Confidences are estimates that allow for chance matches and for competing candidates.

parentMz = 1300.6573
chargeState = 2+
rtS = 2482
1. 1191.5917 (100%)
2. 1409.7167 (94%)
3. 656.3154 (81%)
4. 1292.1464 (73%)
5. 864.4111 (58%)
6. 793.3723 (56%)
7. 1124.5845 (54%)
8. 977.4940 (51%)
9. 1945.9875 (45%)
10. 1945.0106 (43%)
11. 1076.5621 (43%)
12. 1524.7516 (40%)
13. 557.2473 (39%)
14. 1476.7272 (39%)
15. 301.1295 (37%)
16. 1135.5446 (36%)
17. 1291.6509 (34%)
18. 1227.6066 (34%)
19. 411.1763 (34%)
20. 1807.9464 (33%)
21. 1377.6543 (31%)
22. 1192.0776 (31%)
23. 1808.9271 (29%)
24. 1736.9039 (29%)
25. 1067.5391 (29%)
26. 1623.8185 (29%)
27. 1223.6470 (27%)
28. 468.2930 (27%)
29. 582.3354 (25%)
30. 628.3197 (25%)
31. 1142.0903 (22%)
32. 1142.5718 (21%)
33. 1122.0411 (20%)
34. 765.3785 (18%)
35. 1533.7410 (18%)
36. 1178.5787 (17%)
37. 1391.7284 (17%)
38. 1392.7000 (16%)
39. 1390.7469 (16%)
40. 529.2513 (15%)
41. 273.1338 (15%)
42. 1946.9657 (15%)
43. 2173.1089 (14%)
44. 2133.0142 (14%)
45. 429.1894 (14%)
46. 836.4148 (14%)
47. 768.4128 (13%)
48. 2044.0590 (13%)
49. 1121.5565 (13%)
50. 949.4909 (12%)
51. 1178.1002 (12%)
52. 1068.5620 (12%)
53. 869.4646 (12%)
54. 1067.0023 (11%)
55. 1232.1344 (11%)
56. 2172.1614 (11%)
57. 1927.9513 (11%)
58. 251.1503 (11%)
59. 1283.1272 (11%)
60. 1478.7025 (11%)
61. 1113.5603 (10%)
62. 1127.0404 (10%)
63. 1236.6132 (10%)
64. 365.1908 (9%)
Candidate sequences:
- HYQGAVHALVDGEVGPTTWNHLAK	99%
PTMs: none | Mass error: +2.6 ppm | Intensity explained: 82% | Bond coverage: 20 of 23 | Source protein: N-acetylmuramoyl-L-alanine amidase (Cell wall hydrolase) (Autolysin) (FRAAL2794, Q0RM14) | Protein positions: 96-119 | Observed mass: 2599.300 Da | Order not shown by the fragments: G4-A5, G12-E13, P16-T17
Fragment annotation: 251.15 = internal HL; 273.13 = a2; 301.13 = b2; 365.19 = internal NHL; 411.18 = b3-H2O; 429.19 = b3; 468.29 = y4; 529.25 = a5; 557.25 = b5; 582.34 = y5; 628.32 = a6; 656.32 = b6; 765.38 = a7; 768.41 = y6; 793.37 = b7; 836.41 = a8; 864.41 = b8; 869.46 = y7; 977.49 = b9; 1067.00 = b20(2+); 1076.56 = b10; 1124.58 = y10; 1127.04 = b21-NH3(2+); 1135.54 = b21(2+); 1142.09 = y22-NH3(2+); 1191.59 = b11; 1192.08 = b22(2+); 1223.65 = y11; 1227.61 = b23(2+); 1232.13 = y23(2+); 1291.65 = prec-H2O(2+); 1292.15 = prec-NH3(2+); 1377.65 = b13; 1392.70 = y13-NH3; 1409.72 = y13; 1476.73 = b14; 1524.75 = y14; 1533.74 = b15; 1623.82 = y15; 1736.90 = y16; 1807.95 = y17; 1927.95 = y18-NH3; 1945.01 = y18; 2044.06 = y19; 2133.01 = b20

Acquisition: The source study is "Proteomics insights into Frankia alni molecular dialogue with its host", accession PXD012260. Material from Frankia alni ACN14a was analysed. Protein digestion was performed with trypsin. Instrument: Q Exactive.